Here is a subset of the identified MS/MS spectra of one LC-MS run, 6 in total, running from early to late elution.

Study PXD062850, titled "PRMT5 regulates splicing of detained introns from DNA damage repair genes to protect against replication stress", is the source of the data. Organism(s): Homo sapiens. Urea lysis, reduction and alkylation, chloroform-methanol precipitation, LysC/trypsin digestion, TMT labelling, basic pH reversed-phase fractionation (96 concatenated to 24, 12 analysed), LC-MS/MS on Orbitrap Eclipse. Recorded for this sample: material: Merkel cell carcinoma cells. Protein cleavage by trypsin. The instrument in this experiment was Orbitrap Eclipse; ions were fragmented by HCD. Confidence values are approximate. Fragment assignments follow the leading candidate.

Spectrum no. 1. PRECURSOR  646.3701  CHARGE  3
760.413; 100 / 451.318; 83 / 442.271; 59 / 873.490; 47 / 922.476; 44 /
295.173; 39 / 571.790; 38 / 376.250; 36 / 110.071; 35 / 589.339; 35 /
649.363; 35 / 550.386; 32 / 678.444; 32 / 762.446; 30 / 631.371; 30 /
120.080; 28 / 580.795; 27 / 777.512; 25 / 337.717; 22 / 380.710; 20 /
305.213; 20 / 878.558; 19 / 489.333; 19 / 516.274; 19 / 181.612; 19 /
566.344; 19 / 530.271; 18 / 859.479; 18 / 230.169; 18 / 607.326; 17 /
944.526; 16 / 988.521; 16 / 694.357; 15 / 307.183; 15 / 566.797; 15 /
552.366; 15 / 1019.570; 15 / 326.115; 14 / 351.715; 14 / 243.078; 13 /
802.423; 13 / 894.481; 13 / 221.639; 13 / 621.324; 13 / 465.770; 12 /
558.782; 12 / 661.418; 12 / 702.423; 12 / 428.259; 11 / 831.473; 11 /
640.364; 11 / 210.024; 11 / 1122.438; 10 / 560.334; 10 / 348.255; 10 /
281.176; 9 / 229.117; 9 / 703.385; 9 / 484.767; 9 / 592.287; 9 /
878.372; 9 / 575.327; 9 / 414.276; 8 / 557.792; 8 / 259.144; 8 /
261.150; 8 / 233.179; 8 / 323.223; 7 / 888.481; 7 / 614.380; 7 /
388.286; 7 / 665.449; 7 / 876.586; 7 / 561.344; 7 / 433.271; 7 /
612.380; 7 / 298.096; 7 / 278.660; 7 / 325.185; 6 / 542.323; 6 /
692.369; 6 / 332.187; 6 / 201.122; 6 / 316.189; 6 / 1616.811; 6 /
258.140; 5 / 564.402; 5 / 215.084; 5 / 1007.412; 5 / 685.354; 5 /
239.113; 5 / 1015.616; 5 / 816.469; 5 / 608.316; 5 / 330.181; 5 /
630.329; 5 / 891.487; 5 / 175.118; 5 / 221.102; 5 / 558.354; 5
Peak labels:
110.071  imm(H)
305.213  intact tag
348.255  a1
376.250  b1
451.318  y1
489.333  b2
530.271  b6++
550.386  y2
571.790  b7-H2O++
580.795  b7++
621.324  b8-H2O++
630.329  b8++
640.364  parent-H2O+++
649.363  b3
661.418  y3-NH3
678.444  y3
685.354  b9-H2O++
694.357  b9++
762.446  b4
777.512  y4
878.558  y5
894.481  a5
922.476  b5
1015.616  y6
Likeliest peptide: (tmtpro)-ALC(cam)LC(cam)HTVQVK(tmtpro)
Chance of being right: 0.99

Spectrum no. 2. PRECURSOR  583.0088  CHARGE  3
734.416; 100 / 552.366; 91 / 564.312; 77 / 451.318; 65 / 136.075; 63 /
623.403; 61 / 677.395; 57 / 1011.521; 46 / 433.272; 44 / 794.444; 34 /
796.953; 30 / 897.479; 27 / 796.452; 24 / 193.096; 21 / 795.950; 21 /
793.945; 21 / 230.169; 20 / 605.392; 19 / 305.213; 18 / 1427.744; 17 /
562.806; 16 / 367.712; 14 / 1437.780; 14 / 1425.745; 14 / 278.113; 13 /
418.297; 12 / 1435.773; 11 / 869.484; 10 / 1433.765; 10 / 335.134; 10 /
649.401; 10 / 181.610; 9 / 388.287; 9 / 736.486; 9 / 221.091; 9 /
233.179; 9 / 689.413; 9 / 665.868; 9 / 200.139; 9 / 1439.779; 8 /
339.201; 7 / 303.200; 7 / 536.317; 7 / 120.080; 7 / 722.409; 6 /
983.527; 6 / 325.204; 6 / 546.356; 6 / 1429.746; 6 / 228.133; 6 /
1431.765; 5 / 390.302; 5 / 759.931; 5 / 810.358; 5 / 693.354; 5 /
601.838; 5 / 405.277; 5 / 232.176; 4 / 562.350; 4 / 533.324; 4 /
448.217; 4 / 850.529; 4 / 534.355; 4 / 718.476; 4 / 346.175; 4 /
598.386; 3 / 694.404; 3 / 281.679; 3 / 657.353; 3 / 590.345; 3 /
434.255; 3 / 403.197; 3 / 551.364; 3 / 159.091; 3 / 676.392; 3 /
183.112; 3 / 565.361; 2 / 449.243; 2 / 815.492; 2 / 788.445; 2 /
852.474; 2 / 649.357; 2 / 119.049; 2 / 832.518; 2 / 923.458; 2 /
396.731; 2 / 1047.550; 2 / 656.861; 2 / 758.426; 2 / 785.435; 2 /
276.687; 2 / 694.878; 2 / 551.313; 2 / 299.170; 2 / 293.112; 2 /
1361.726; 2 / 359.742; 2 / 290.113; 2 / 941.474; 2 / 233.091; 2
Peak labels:
136.075  imm(Y)
193.096  internal GY-CO
200.139  internal NL-CO
221.091  internal GY
228.133  internal NL
276.687  y2++
278.113  internal YN
299.170  internal NLA
303.200  y3-H2O++
305.213  intact tag
335.134  internal GYN
359.742  y4-H2O++
405.277  a1
433.272  b1
448.217  internal IGYN
451.318  y1
534.355  y2-H2O
536.317  a2
552.366  y2
564.312  b2
605.392  y3-H2O
623.403  y3
649.357  y9-NH3++
649.401  a3
677.395  b3
718.476  y4-H2O
734.416  b4
736.486  y4
832.518  y5-H2O
850.529  y5
869.484  a5
897.479  b5
983.527  a6
1011.521  b6
Likeliest peptide: (tmtpro)-QMIGYNLATK(tmtpro)
Chance of being right: 0.90

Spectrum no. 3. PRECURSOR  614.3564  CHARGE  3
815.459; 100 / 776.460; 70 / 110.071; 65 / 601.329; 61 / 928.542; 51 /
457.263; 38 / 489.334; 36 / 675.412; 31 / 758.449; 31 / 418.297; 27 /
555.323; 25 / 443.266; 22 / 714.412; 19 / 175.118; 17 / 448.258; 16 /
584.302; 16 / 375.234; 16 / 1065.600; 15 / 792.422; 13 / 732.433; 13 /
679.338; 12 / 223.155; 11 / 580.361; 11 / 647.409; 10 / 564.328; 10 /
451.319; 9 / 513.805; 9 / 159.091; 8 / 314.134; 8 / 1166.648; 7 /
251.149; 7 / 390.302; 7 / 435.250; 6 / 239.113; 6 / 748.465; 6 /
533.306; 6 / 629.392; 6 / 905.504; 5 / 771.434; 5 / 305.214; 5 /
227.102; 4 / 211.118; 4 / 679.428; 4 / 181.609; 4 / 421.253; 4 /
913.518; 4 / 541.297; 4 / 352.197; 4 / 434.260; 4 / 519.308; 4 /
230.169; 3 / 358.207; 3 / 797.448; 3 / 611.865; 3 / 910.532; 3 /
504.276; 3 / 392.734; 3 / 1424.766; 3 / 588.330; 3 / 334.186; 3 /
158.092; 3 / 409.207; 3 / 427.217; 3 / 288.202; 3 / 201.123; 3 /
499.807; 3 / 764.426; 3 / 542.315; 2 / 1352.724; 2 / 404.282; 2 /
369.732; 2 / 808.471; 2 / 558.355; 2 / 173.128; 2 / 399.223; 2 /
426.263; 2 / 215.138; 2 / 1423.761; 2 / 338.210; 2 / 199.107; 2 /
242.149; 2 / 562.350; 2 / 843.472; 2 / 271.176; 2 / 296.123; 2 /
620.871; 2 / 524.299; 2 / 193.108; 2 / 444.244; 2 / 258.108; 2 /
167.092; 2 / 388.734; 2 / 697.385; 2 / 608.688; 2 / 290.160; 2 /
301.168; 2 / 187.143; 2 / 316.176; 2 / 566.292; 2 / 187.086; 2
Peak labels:
110.071  imm(H)
158.092  y1-NH3
159.091  imm(W)
173.128  internal SL-CO
175.118  y1
187.143  internal IT-CO
199.107  internal PE-CO
201.123  internal SL
211.118  internal TH-CO
215.138  internal IT
223.155  internal HI-CO
227.102  internal PE
239.113  internal TH
251.149  internal HI
271.176  y2-NH3
288.202  y2
296.123  internal PES-H2O
301.168  y5++
305.214  intact tag
314.134  internal PES
334.186  internal THI-H2O
352.197  internal THI
358.207  y3-NH3
375.234  y3
390.302  a1
418.297  b1
427.217  internal IPES
448.258  b5-H2O++
457.263  b5++
489.334  b2
504.276  y4
513.805  b6++
524.299  y9-H2O++
533.306  y9++
555.323  b7-H2O++
564.328  b7++
584.302  y5-NH3
601.329  y5
611.865  b8-H2O++
620.871  b8++
675.412  b3
697.385  y6-NH3
714.412  y6
748.465  a4
758.449  b4-H2O
776.460  b4
797.448  y7-H2O
815.459  y7
910.532  y8-H2O
913.518  b5
928.542  y8
1065.600  y9
1166.648  y10
1352.724  y11
1423.761  y12
1424.766  y12 M+1
Likeliest peptide: (tmtpro)-IAWTHITIPESLR
Chance of being right: 0.99

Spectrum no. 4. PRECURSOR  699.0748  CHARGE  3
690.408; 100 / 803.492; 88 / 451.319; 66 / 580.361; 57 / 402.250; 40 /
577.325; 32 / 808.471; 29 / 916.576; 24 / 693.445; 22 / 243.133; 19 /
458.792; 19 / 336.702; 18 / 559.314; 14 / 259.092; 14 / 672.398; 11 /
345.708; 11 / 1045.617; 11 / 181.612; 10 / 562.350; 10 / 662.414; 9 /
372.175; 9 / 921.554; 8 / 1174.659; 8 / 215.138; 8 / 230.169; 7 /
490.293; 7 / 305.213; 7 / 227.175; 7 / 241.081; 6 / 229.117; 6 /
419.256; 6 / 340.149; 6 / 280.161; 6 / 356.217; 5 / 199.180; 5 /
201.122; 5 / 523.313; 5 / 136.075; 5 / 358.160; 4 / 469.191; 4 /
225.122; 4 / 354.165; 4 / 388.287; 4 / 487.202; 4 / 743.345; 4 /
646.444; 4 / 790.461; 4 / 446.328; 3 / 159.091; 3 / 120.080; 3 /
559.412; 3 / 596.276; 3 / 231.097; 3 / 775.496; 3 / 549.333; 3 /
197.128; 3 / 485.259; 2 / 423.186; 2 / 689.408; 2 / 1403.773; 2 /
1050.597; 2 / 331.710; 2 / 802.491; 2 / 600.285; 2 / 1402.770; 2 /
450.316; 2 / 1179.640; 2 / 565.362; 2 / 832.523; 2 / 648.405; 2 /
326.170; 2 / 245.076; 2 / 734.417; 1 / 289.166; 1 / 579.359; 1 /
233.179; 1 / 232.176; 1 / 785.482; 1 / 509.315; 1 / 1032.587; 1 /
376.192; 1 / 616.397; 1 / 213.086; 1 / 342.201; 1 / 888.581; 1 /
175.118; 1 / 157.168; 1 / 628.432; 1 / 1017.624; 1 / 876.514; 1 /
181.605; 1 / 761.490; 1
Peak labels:
199.180  internal IL-CO
201.122  internal SI
215.138  internal LE-CO
225.122  internal LE-H2O
227.175  internal IL
229.117  internal LD
231.097  internal EE-CO
241.081  internal EE-H2O
243.133  internal LE
259.092  internal EE
305.213  intact tag
340.149  internal ELD-H2O
342.201  internal LDL
354.165  internal LEE-H2O
356.217  internal LLE
358.160  internal ELD
372.175  internal LEE
419.256  b1
451.319  y1
485.259  internal LLEE
487.202  internal EELD
490.293  b2
549.333  a3
559.314  b3-H2O
562.350  y2-H2O
577.325  b3
580.361  y2
662.414  a4
672.398  b4-H2O
690.408  b4
693.445  y3
775.496  a5
785.482  b5-H2O
790.461  y4-H2O
803.492  b5
808.471  y4
888.581  a6
916.576  b6
921.554  y5
1017.624  a7
1032.587  y6-H2O
1045.617  b7
1050.597  y6
1174.659  b8
1179.640  y7
1402.770  b10
1403.773  b10 M+1
Likeliest peptide: (tmtpro)-NASILLEELDLEK(tmtpro)
Chance of being right: 0.99

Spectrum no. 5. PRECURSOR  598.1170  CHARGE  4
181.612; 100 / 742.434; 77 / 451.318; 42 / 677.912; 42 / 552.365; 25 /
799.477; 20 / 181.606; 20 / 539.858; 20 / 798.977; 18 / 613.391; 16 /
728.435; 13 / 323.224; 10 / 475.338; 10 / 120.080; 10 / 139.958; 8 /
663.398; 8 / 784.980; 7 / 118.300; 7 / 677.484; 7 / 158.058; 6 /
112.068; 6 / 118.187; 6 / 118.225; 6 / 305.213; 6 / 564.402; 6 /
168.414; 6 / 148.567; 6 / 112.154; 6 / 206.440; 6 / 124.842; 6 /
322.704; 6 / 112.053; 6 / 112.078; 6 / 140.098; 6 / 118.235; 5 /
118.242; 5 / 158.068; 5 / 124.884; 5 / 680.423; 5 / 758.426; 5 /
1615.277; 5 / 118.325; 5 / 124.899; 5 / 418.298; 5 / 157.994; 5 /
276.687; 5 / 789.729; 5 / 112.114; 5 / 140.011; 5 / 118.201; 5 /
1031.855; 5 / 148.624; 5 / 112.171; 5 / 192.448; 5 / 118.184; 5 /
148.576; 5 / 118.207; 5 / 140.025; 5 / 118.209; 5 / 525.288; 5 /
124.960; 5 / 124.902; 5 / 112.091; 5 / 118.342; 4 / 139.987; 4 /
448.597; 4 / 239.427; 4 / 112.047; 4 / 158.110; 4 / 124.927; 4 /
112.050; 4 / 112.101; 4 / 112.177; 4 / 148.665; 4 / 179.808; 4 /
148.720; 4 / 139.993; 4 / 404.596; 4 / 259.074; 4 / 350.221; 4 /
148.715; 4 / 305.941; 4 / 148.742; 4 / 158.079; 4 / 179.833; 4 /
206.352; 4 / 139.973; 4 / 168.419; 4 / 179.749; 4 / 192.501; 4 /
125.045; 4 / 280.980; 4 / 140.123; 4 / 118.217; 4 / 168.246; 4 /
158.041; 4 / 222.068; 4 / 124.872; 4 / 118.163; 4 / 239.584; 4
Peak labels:
120.080  imm(F)
276.687  y2++
305.213  intact tag
418.298  b1
451.318  y1
475.338  b3++
539.858  b4++
552.365  y2
613.391  b5++
663.398  y3-NH3
677.912  b6++
680.423  y3
742.434  b7++
798.977  b8++
799.477  b8++ M+1
Likeliest peptide: (tmtpro)-IK(tmtpro)VEFEELLQTK(tmtpro)
Chance of being right: 0.99

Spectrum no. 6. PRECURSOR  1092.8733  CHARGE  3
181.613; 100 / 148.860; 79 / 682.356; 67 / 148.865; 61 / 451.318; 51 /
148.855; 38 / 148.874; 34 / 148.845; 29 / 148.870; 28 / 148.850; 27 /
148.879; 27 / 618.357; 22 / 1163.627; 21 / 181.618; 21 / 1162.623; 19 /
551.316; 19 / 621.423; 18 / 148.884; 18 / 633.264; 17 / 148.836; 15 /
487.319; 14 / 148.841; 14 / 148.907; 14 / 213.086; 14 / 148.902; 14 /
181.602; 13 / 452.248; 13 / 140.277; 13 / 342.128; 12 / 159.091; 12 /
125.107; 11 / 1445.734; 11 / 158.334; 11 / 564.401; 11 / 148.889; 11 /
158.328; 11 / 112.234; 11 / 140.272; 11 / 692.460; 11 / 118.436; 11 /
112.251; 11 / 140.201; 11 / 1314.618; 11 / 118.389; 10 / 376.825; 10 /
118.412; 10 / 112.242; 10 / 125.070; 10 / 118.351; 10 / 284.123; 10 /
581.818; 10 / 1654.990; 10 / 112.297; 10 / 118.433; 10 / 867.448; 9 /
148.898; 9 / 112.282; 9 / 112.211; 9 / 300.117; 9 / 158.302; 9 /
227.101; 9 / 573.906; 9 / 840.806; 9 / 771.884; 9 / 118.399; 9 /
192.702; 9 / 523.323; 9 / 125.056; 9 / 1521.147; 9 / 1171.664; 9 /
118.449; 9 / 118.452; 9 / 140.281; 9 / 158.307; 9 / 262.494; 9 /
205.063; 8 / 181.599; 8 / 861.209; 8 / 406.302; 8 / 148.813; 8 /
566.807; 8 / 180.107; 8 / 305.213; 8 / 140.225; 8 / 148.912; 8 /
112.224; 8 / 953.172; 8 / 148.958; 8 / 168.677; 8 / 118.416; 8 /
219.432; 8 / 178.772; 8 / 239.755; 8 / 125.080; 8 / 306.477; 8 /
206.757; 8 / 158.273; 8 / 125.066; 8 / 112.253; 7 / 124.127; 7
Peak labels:
159.091  imm(W)
305.213  intact tag
451.318  y1
452.248  b1
487.319  b2-CH4SO
523.323  a2
551.316  b2
564.401  y2
581.818  y8++
618.357  b3-CH4SO
621.423  y3
682.356  b3
692.460  y4
1162.623  y8
1163.627  y8 M+1
1314.618  b8
1445.734  y11
Likeliest peptide: (tmtpro)-M(ox)VMPSWFDLM(ox)GLSPDAPEDEAGIK(tmtpro)
Chance of being right: 0.90